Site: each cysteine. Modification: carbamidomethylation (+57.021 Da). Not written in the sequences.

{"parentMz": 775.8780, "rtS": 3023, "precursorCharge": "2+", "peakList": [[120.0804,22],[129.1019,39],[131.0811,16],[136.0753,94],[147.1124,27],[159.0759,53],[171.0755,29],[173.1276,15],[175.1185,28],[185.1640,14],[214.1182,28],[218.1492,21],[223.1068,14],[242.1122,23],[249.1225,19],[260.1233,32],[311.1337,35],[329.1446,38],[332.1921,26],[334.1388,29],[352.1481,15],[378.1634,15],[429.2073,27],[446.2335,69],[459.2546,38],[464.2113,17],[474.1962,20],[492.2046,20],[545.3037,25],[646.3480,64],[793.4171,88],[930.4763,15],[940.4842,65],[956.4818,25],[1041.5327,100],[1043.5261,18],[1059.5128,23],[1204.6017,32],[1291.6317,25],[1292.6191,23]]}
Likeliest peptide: TGTSYTFFTVNNAK, probability 99%
Bonds covered: 12 of 13
Peak identities:
* 147.1124 = y1
* 218.1492 = y2
* 332.1921 = y3
* 446.2335 = y4
* 545.3037 = y5
* 646.3480 = y6
* 793.4171 = y7
* 940.4842 = y8
* 1041.5327 = y9
* 1204.6017 = y10
* 1291.6317 = y11
* 159.0759 = b2
* 260.1233 = b3
* 129.1019 = y1-H2O
* 429.2073 = y4-NH3
* 242.1122 = b3-H2O
* 329.1446 = b4-H2O
* 492.2046 = b5-H2O
* 131.0811 = a2
* 214.1182 = internal VN
* 249.1225 = internal TF
* 334.1388 = internal TSY-H2O
* 352.1481 = internal TSY
* 120.0804 = imm F
* 136.0753 = imm Y

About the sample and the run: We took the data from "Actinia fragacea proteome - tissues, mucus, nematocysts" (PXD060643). This sample is of Actinia fragacea origin. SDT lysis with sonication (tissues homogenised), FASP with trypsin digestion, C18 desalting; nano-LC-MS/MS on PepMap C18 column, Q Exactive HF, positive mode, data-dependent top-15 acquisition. Experimental condition: material: nematocysts; extract: SDT buffer protein extract, trypsin digest. Enzyme: trypsin. MS/MS acquired on Q Exactive HF.